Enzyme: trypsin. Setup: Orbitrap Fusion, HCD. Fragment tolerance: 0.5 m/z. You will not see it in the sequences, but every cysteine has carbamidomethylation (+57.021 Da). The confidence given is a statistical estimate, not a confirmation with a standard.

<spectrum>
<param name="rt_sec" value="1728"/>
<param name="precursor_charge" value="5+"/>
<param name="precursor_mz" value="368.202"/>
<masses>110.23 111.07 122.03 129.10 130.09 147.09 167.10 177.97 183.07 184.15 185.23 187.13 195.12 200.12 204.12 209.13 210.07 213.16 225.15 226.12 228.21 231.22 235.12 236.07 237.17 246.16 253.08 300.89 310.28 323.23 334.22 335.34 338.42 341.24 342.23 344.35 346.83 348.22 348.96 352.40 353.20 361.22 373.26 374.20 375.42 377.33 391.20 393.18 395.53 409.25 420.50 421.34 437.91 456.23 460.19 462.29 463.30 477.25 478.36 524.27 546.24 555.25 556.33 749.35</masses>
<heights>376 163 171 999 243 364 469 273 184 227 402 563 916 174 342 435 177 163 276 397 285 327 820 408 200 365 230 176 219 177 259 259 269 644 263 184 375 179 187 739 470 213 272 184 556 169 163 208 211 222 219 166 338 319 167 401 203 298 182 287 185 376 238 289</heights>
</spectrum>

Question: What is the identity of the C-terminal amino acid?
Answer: Lysine [K].

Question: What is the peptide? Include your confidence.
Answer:
  NKPHLNIGTIGHVDHGK (99%)

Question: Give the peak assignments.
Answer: 147.09 y1 +K, 204.12 y2 +G, 341.24 y3 +H, 456.23 y4 +D, 555.25 y5 +V, 346.83 y6(2+) +H, 122.03 b2(2+) +NK, 477.25 b4 +PH, 409.25 b7(2+) +LNI, 437.91 b8(2+) +G, 129.10 y1-18, 225.15 b2-18, 226.12 b2-17, 460.19 b4-17, 110.23 imm H

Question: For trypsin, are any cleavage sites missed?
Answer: None present.

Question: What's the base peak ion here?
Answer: The peak at m/z 129.10 belongs to y1-18, i.e. the last residue (K), charge 1+ after loss of water.